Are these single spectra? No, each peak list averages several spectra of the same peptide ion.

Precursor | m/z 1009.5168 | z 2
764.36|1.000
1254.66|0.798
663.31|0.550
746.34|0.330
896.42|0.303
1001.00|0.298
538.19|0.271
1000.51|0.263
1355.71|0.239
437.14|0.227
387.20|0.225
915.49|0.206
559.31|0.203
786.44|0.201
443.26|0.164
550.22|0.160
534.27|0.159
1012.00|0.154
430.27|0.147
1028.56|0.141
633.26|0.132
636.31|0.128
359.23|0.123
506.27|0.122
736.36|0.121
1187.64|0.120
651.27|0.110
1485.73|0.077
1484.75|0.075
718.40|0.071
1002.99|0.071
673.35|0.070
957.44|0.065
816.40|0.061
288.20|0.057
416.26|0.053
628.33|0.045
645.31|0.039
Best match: LLC(cam)FETPELEQVEAALR (confidence 0.99)
Modified residues: carbamidomethylation on C3
Chemical formula: C89H144N22O29S
Calculated monoisotopic mass: 2017.0190 Da
Share of listed intensity explained: 84%
Bond coverage: 12 of 16
Stretches of unproven order: P7-E8, Q11-V12, L16-R17
Peak annotations: 288.20 y2 | 359.23 y3 | 430.27 y4 | 559.31 y5 | 786.44 y7 | 915.49 y8 | 1028.56 y9 | 1254.66 y11 | 1355.71 y12 | 1484.75 y13 | 816.40 y14^2 | 896.42 y15^2 | 387.20 b3 | 534.27 b4 | 663.31 b5 | 764.36 b6 | 506.27 y9-NH3^2 | 645.31 b5-H2O | 746.34 b6-H2O | 736.36 a6 | 1000.51 prec-H2O^2 | 1001.00 prec-NH3^2 | 437.14 int(C(cam)FE) | 538.19 int(C(cam)FET) | 550.22 int(LC(cam)FE) | 1485.73 y13 isotope

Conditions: Organism: Zea mays. For these spectra the fragmentation method was CID.